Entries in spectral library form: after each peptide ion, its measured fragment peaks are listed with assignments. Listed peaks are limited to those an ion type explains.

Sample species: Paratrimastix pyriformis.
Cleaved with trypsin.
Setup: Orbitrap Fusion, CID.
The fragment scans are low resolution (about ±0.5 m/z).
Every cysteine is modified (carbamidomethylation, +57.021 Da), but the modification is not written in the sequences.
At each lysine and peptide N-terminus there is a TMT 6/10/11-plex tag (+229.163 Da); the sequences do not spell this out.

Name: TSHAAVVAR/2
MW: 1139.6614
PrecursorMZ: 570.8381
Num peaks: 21
175.2 21 y_1
303.2 12 a_1
313.8 35 b_4 2+
331.2 26 b_1
345.2 11 y_3
349.2 93 b_5 2+
398.8 63 b_6 2+
418.3 16 b_2
448.3 14 b_7 2+
483.8 17 b_8 2+
515.4 17 y_5
555.3 16 b_3
561.7 100 precursor-H2O 2+
586.3 24 y_6
626.4 17 b_4
697.3 14 b_5
723.4 26 y_7
796.4 24 b_6
810.5 52 y_8
895.6 20 b_7
966.5 40 b_8
Reliability: firm